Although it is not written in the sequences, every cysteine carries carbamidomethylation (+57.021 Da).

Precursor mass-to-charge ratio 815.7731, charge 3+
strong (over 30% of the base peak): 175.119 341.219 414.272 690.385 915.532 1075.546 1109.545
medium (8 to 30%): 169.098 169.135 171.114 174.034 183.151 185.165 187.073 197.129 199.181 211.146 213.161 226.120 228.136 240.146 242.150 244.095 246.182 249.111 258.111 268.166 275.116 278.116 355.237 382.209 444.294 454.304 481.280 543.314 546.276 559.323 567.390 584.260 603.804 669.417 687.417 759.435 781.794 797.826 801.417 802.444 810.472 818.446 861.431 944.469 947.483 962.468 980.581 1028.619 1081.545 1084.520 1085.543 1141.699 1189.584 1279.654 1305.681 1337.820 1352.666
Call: VLQLLGEGLGLYNGAEQFEPAVK
Reliability: 0.99
Theoretical neutral mass: 2444.2951 Da
Precursor error: +1.0 ppm
Cleavages seen: 15 of 22
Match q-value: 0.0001
Protein match: Plastid lipid-associated protein/fibrillin conserved domain-containing protein (CHLRE_16g674800v5, A0A2K3CVH1)
Organism: Chlamydomonas reinhardtii
Order not fixed by the main ion series: V1-L2, G6-G8, L9-G10, G14-A15, P20-A21, V22-K23
Peak annotations: a2 at 185.17 | b2 at 213.16 | internal GLG at 228.14 | internal GEG at 244.10 | y2 at 246.18 | internal GAE at 258.11 | internal PAV at 268.17 | b3 at 341.22 | internal LQL at 355.24 | y4 at 414.27 | b4 at 454.30 | y5 at 543.31 | b5 at 567.39 | y6 at 690.39 | y7-NH3 at 801.42 | b8 at 810.47 | y7 at 818.45 | y8 at 947.48 | b10 at 980.58 | y10 at 1075.55 | y11 at 1189.58 | y12 at 1352.67

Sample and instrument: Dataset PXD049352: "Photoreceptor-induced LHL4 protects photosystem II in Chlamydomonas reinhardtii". The specimen is from Chlamydomonas reinhardtii. Proteins were subjected to digestion with trypsin. What were the spectra measured on? Orbitrap Exploris 480.